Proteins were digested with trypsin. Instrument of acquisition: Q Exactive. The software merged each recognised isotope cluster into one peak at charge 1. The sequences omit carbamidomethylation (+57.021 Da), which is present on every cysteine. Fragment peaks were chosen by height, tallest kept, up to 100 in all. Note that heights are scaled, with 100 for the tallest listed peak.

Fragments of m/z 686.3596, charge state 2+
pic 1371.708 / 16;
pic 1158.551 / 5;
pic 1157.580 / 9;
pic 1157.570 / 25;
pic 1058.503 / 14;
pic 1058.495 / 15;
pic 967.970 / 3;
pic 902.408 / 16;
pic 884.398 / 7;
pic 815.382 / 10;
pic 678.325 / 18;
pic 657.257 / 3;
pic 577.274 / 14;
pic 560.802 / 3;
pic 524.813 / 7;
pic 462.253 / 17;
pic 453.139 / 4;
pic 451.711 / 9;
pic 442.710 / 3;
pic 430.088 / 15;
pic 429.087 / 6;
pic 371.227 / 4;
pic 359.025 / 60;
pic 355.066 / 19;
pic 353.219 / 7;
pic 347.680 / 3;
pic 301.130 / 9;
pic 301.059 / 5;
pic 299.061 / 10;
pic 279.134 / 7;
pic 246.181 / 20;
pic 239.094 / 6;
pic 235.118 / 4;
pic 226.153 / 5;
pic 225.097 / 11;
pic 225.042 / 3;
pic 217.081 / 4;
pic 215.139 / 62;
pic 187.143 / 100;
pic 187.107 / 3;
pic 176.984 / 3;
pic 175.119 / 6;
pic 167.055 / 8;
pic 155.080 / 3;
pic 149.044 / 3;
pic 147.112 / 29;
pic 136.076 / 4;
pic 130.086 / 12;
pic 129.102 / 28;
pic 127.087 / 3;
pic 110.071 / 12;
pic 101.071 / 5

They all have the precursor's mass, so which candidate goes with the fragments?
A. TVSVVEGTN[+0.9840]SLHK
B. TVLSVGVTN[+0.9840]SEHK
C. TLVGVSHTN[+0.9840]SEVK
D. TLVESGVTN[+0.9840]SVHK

Option C. b and y ions with a match: 1 for A, 3 for B, 12 for C and 4 for D.

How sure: near certain, 98%
Peak annotations:
H immonium 110.071
y1-H2O 129.102
y1-NH3 130.086
y1 147.112
int(VS) 187.107
a2 187.143
b2 215.139
int(TN[+0.9840]) 217.081
int(SH) 225.097
y2 246.181
b4-H2O 353.219
b4 371.227
y8-H2O++ 442.710
y8++ 451.711
y4 462.253
y5 577.274
y6 678.325
y7 815.382
y8-H2O 884.398
y8 902.408
y10 1058.503
y11 1157.580
precursor 1371.708